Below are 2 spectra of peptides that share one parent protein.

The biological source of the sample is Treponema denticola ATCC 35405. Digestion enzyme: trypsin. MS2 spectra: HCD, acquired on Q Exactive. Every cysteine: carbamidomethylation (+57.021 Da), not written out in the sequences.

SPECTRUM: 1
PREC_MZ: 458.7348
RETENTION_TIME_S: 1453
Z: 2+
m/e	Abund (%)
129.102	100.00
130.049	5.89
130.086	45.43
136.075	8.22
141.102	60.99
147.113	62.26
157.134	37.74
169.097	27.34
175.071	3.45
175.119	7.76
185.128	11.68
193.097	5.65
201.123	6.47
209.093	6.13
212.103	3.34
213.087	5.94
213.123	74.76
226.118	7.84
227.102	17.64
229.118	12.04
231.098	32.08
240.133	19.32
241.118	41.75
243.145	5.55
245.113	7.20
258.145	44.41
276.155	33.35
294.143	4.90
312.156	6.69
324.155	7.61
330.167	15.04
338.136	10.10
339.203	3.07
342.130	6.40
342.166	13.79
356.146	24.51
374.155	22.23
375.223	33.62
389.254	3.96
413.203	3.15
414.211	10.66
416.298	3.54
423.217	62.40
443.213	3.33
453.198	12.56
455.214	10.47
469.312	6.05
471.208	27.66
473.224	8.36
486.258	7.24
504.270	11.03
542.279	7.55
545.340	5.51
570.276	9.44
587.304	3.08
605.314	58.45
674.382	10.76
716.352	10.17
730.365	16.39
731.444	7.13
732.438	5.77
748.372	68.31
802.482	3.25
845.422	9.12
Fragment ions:
147.113 y(1) +K
276.155 y(2) +E
375.223 y(3) +V
504.270 y(4) +E
605.314 y(5) +T
748.372 y(6) +E[Methyl]
845.422 y(7) +P
423.217 y(7)²⁺
169.097 b(2) +AP
312.156 b(3) +E[Methyl]
413.203 b(4) +T
129.102 y(1)-H2O
130.086 y(1)-NH3
258.145 y(2)-H2O
486.258 y(4)-H2O
587.304 y(5)-H2O
730.365 y(6)-H2O
414.211 y(7)-H2O²⁺
294.143 b(3)-H2O
141.102 a(2)
201.123 EV-CO internal
213.087 TE-H2O internal
213.123 PE[Methyl]-CO internal
227.102 E[Methyl]T-H2O internal
229.118 EV internal
231.098 TE internal
241.118 PE[Methyl] internal
245.113 E[Methyl]T internal
324.155 PE[Methyl]T-H2O internal
330.167 TEV internal
342.166 PE[Methyl]T internal
356.146 E[Methyl]TE-H2O internal
374.155 E[Methyl]TE internal
471.208 PE[Methyl]TE internal
473.224 E[Methyl]TEV internal
570.276 PE[Methyl]TEV internal
Assignment: APE[Methyl]TEVEK, probable

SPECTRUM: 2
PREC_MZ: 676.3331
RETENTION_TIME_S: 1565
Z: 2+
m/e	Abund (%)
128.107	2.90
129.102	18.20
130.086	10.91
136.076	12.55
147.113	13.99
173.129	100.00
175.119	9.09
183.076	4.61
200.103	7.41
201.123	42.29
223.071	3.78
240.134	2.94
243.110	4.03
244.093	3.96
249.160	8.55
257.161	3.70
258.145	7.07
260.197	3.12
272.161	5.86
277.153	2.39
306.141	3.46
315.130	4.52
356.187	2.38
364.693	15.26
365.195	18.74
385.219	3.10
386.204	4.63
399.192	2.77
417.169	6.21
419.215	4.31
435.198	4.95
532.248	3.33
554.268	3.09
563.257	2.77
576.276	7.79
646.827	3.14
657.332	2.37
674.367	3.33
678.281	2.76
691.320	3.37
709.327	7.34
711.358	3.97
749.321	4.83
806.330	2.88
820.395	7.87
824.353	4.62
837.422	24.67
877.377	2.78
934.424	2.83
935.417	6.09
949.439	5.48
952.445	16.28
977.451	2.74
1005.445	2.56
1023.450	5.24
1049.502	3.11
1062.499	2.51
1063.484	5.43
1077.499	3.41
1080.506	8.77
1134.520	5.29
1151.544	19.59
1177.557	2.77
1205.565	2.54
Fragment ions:
147.113 y(1) +K
837.422 y(6)
419.215 y(6)²⁺
952.445 y(7) +D
1080.506 y(8) +Q
1151.544 y(9) +A
576.276 y(9)²⁺
201.123 b(2) +SL
272.161 b(3) +A
949.439 b(8)
1077.499 b(9) +Q
1205.565 b(10) +Q
129.102 y(1)-H2O
130.086 y(1)-NH3
257.161 y(2)-H2O
258.145 y(2)-NH3
385.219 y(3)-H2O
386.204 y(3)-NH3
657.332 y(5)-NH3
820.395 y(6)-NH3
935.417 y(7)-NH3
1062.499 y(8)-H2O
1063.484 y(8)-NH3
532.248 y(8)-NH3²⁺
1134.520 y(9)-NH3
173.129 a(2)
1049.502 a(9)
1177.557 a(10)
200.103 AQ internal
244.093 QD internal
315.130 AQD internal
435.198 DYR internal
563.257 QDYR internal
136.076 imm(Y)
Assignment: SLAQDYRDQQK, secure

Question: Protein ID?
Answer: Cytoplasmic filament protein A (cfpA, Q73PF7).

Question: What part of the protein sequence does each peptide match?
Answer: SLAQDYRDQQK (26-36), APETEVEK (478-485).

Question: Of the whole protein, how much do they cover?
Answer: The protein has 682 residues and they cover 19 of them (3%).